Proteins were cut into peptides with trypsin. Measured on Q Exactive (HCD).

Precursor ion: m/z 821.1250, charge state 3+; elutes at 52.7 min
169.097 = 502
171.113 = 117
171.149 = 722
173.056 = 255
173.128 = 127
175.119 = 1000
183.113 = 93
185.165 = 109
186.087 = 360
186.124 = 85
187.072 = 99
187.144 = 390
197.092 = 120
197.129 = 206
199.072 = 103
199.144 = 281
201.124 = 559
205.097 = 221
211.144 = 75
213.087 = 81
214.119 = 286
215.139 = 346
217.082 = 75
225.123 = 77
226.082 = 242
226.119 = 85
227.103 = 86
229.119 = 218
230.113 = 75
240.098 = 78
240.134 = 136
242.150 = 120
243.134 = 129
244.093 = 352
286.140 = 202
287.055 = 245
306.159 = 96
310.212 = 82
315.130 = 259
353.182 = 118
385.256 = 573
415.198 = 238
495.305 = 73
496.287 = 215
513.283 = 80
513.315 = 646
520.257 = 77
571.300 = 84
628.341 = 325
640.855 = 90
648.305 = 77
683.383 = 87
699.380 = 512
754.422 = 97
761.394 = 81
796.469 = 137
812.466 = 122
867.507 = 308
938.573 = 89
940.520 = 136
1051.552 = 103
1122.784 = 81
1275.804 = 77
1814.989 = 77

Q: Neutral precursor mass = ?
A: It is 2460.353 Da, since (m/z − 1.00728) × 3 gives that value.

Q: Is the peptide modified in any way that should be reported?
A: No, none to report.

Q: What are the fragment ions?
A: y1 175.119, internal-AVA 242.150, internal-DGI 286.140, y5-17^2 306.159, internal-ANE 315.130, y3 385.256, y4-18 495.305, y4-17 496.287, b4 513.283, y4 513.315, y5 628.341, b12^2 640.855, b6 683.383, y6 699.380, b7 796.469, y7 812.466, b8 867.507, y8 940.520, y9-17 1051.552

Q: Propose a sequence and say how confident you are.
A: {"IRQDGILAVANELQQLADQPIR": 0.98}

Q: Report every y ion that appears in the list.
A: y1, y3, y4, y5, y6, y7 and y8.